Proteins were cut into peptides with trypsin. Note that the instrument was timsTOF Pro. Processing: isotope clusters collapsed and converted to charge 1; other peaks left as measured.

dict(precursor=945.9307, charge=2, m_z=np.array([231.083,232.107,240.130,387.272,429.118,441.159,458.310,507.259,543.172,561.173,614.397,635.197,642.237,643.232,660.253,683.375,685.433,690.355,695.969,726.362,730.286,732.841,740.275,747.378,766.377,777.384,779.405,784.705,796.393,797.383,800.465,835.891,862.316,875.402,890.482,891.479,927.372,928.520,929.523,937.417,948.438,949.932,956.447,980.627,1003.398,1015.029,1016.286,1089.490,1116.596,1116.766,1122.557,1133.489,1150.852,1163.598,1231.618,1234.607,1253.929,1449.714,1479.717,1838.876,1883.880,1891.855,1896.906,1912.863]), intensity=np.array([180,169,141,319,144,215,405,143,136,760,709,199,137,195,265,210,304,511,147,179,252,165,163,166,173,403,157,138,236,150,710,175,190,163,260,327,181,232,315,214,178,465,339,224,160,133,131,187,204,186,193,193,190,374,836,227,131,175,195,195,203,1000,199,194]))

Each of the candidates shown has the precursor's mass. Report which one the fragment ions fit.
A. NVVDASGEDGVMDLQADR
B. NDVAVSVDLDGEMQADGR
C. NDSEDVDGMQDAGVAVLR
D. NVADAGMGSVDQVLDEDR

C, which is NDSEDVDGMQDAGVAVLR. Matched b and y fragment ions: 0 for A, 0 for B, 10 for C and 0 for D.

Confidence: confident
Fragment assignments: 387.272 -> y3, 429.118 -> b4-NH3, 458.310 -> y4, 543.172 -> b5-H2O, 561.173 -> b5, 614.397 -> y6, 642.237 -> b6-H2O, 643.232 -> b6-NH3, 660.253 -> b6, 685.433 -> y7, 800.465 -> y8, 928.520 -> y9, 937.417 -> precursor-NH3++, 1116.596 -> y11, 1231.618 -> y12